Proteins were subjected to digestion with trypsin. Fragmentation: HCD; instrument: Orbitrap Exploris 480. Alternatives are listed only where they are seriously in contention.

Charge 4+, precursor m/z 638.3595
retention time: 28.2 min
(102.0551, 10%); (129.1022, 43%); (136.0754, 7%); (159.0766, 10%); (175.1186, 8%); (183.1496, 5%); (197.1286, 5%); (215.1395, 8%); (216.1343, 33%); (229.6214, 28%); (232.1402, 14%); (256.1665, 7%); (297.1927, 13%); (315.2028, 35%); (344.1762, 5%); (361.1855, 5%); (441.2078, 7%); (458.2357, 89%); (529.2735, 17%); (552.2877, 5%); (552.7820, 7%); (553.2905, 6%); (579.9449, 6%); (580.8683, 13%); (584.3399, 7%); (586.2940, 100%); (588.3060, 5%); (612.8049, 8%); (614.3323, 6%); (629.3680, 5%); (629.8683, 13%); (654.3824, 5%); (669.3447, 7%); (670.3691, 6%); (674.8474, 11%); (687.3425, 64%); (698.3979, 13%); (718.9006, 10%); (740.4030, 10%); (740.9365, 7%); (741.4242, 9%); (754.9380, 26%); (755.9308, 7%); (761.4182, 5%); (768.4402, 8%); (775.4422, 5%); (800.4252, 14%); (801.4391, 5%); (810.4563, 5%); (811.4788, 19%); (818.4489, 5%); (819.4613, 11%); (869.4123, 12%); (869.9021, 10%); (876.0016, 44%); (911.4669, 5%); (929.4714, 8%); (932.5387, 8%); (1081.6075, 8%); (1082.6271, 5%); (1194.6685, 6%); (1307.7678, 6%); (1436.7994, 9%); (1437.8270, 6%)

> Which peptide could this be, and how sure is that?
SKVPLKDELAKGEIIELTGAPEGR
Posterior probability: 0.99
Alternative assignments: none

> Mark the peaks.
- 102.0551: immonium E
- 159.0766: internal TG
- 175.1186: y1
- 197.1286: internal VP
- 215.1395: internal LT
- 216.1343: b2
- 229.6214: y4^2+
- 232.1402: y2
- 297.1927: b3-H2O
- 315.2028: b3
- 344.1762: y7^2+
- 361.1855: y3
- 441.2078: y4-NH3
- 458.2357: y4
- 529.2735: y5
- 584.3399: b16^3+
- 586.2940: y6
- 687.3425: y7
- 698.3979: b13^2+
- 754.9380: b14^2+
- 800.4252: y8
- 811.4788: b15^2+
- 876.0016: b16^2+
- 911.4669: y9-H2O
- 929.4714: y9
- 932.5387: b17^2+